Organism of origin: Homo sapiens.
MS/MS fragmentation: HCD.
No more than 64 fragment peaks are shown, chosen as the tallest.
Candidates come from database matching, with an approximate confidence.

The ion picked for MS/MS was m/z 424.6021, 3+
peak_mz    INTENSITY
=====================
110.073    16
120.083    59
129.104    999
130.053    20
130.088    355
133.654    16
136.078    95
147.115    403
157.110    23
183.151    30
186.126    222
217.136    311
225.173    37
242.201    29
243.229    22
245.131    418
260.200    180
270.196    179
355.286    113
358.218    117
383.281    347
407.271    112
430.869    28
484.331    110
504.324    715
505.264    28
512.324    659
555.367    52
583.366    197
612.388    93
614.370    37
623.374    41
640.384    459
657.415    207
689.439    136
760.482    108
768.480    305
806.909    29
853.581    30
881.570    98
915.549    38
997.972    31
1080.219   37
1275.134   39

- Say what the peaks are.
  147.115 y1+, 260.200 y2+, 407.271 y3+, 504.324 y4+, 689.439 y6+, 760.482 y7+, 270.196 b2+, 383.281 b3+, 512.324 b4+, 583.366 b5+, 640.384 b6+, 768.480 b7+, 129.104 y1-H2O+, 130.088 y1-NH3+, 242.201 a2+, 355.286 a3+, 484.331 a4+, 555.367 a5+, 612.388 a6+, 186.126 internal GK, 217.136 internal PF-CO, 245.131 internal PF, 358.218 internal PFI, 120.083 imm(F)

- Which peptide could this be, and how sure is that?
  RLLEAGKPFIK
Confidence: very strong, 99%
Alternatives: none in contention

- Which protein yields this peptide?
  Short/branched chain specific acyl-CoA dehydrogenase, mitochondrial (ACADSB, P45954), residues 355 to 365.

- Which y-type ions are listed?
  y1, y2, y3, y4, y6 and y7.

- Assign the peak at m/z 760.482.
  m/z 760.482, ion y7+, the last 7 residues (AGKPFIK), charge 1+.